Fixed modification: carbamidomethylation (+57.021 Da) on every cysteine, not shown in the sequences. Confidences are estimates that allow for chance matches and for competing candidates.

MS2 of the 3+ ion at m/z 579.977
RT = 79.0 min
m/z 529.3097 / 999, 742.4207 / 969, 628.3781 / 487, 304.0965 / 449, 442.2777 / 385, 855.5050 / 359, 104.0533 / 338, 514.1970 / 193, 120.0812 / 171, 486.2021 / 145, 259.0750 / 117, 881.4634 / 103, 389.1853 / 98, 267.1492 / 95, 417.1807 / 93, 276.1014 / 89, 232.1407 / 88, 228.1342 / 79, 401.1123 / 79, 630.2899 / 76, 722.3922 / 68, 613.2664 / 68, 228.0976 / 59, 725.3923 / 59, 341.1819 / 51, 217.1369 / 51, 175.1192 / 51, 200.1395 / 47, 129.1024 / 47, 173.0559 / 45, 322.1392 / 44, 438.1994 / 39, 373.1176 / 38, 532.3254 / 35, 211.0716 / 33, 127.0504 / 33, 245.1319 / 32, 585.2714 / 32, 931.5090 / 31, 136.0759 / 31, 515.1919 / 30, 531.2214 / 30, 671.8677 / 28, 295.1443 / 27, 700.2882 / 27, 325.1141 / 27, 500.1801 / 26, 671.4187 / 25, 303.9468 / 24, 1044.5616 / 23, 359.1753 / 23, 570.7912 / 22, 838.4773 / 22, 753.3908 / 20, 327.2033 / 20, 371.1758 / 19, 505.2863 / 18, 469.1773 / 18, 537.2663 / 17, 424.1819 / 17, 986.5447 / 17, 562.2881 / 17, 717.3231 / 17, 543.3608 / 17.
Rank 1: FFTGYIKPHDFPIR - 90%
Modifications: none | Formula: C86H120N20O19 | Monoisotopic mass: 1736.9039 Da | Matched intensity: 9% | Bonds covered: 6 of 13 | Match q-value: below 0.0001 | Species: Mus musculus
Peak annotations: 120.0812 -> imm. F, 136.0759 -> imm. Y, 175.1192 -> y1, 267.1492 -> a2, 295.1443 -> b2, 505.2863 -> y8++, 532.3254 -> y4, 671.8677 -> y11++, 722.3922 -> y12++, 881.4634 -> y7

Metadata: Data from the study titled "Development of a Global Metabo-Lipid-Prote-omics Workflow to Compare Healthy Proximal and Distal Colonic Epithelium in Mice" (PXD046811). Taxon: Mus musculus. The sample: genotype: wild type; health: healthy. Enzyme: trypsin. The mass spectrometer used was Q Exactive HF-X, with HCD as the fragmentation method.